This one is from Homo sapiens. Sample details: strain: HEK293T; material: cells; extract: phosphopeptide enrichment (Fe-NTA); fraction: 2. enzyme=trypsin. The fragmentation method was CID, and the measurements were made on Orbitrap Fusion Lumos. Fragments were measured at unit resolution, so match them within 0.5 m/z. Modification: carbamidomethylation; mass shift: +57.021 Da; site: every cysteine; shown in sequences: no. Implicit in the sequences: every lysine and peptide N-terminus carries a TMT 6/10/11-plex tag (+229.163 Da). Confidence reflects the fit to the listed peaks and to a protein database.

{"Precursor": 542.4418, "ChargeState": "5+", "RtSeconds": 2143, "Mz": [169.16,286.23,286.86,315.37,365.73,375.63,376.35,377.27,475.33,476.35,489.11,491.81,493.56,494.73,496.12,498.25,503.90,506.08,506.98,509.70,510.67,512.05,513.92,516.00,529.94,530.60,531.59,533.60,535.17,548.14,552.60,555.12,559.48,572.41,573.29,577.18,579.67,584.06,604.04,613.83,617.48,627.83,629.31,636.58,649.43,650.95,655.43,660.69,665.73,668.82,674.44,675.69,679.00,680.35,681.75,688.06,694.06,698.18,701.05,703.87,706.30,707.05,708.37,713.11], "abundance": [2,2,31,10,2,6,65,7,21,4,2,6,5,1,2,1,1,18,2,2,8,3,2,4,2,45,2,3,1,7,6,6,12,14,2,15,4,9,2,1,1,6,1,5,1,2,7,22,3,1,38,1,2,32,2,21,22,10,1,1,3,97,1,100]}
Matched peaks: [(376.35, "y1 +K"), (475.33, "y2 +V"), (572.41, "y3 +P"), (286.86, "y3²⁺"), (315.37, "y4²⁺ +G"), (707.05, "b10²⁺"), (694.06, "b16³⁺"), (713.11, "b17³⁺ +G"), (680.35, "b17-H3PO4³⁺"), (476.35, "y2+i"), (573.29, "y3+i")]
Ranking:
1) FASDDEHDEHDENGAT(+79.97)GPVK	fair
2) FAS(+79.97)DDEHDEHDENGATGPVK	speculative
Species: Homo sapiens